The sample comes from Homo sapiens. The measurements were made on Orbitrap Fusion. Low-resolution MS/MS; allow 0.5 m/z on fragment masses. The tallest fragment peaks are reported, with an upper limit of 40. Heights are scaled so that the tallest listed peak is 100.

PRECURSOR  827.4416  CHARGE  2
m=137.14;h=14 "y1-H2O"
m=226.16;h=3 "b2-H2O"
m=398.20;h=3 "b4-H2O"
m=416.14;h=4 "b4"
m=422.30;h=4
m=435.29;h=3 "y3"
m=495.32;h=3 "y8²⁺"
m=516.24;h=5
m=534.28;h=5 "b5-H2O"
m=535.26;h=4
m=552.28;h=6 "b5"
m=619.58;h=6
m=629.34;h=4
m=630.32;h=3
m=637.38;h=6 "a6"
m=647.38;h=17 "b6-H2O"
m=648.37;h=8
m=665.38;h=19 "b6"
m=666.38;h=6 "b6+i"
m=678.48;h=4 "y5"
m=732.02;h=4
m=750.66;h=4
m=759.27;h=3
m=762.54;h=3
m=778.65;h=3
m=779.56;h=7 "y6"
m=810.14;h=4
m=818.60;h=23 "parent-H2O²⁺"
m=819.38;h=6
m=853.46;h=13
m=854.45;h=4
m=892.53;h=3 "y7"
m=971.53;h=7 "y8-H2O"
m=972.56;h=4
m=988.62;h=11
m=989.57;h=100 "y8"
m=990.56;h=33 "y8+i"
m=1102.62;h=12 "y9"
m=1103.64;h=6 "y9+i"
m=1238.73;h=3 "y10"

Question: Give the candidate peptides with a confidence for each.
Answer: ENGDK(+8)IPITNENR(+10)K(+8) [0.99]

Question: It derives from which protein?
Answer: Ubiquitin-protein ligase E3A (UBE3A, Q05086), residues 698 to 711.

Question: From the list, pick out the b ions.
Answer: b4, b5 and b6.

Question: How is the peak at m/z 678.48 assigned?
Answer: The identity of the m/z 678.48 peak is y5: the last 5 residues (NENRK), charge 1+.